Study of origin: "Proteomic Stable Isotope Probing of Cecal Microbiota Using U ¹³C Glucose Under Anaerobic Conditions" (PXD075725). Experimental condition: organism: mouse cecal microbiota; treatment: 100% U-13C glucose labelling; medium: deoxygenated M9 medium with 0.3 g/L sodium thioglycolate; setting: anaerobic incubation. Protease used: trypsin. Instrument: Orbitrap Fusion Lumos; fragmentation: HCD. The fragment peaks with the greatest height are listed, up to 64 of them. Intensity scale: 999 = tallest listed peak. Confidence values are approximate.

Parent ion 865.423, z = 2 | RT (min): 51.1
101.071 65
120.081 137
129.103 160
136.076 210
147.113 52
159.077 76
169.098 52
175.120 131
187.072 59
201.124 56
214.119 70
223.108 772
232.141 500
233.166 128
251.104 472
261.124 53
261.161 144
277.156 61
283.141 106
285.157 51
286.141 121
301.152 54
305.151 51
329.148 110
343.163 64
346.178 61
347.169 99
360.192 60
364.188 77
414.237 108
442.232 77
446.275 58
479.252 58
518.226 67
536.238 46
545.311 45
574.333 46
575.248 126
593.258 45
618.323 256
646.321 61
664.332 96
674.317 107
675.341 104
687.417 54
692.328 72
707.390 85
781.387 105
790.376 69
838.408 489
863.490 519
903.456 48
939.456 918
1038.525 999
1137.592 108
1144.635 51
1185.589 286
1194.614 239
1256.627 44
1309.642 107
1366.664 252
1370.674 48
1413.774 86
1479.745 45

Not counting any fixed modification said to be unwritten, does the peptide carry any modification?
None.

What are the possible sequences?
SYLGDGVVTGYGTIDGR (prob. 0.99)

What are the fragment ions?
175.12  y1
232.14  y2
347.17  y3
618.32  y6
781.39  y7
838.41  y8
939.46  y9
1038.53  y10
1137.59  y11
1194.61  y12
1309.64  y13
1366.66  y14
1479.75  y15
251.10  b2
364.19  b3
536.24  b5
593.26  b6
692.33  b7
646.32  y13-H2O++
346.18  b3-H2O
518.23  b5-H2O
575.25  b6-H2O
674.32  b7-H2O
223.11  a2
664.33  a7
159.08  internal-TG
201.12  internal-VT
277.16  internal-YL
286.14  internal-LGD
329.15  internal-GDGV
343.16  internal-LGDG
136.08  Imm-Y
Probable second peptide in the scan: DAQPATSEQILQGITR [z=2] - b2 187.07, y4 446.28, y5 574.33, y6 687.42, y10 1144.64, y13 1413.77